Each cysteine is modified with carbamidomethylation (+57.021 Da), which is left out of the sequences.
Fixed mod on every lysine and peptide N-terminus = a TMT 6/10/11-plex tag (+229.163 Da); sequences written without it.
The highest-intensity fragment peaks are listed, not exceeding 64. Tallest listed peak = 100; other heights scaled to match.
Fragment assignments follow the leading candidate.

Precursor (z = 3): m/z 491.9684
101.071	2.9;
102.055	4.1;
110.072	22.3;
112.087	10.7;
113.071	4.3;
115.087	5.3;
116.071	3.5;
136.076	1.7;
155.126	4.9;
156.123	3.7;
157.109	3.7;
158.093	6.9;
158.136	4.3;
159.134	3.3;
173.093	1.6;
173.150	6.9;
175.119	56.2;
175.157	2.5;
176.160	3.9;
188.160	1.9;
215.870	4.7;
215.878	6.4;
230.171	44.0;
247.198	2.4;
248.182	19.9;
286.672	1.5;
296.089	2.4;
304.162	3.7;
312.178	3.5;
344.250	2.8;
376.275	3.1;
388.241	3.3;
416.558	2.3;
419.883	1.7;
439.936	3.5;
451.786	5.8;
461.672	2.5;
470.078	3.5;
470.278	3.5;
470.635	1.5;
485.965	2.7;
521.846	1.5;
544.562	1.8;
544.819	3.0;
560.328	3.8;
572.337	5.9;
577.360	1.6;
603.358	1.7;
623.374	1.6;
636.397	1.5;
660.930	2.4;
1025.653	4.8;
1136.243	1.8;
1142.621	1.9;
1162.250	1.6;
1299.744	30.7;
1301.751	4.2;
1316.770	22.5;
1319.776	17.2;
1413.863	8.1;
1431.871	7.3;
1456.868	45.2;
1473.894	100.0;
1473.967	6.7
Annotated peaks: y(1) +R = 175.119, y(2) +E = 304.162, y(5)²⁺ +KLQ = 451.786, y(7)²⁺ +AD = 544.819, b(3) +RAD = 572.337, b(3)²⁺ = 286.672, b(5)²⁺ +KL = 521.846, y(1)-H2O = 157.109, y(1)-NH3 = 158.093, b(5)-NH3 = 1025.653, b(6)-NH3²⁺ = 577.360, p-H2O³⁺ = 485.965, p = 1473.894, Imm-Q = 101.071, Imm-E = 102.055, Imm-R-NH3 = 112.087, cleaved tag = 230.171
Rank 1: RADKLQER
Reliability: probable, 95%
Modifications: only the fixed ones | Elemental formula: C57[13C]8H114N18[15N]2O18 | Monoisotopic mass: 1472.8829 Da | Mass error: +0.3 ppm | Explained intensity: 47% | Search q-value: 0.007 | From protein: GRIP1-associated protein 1 (GRIPAP1, Q4V328) | Residues: 624-631 | Taxon: Homo sapiens

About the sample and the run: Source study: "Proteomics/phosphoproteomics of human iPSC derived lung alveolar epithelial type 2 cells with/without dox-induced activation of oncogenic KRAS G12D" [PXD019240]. Species: Homo sapiens. Enzyme used for proteolysis: trypsin. For these measurements the instrument was Q Exactive HF-X. The peak lists were processed by MaxQuant, which moves fragments of known charge to their 1+ m/z.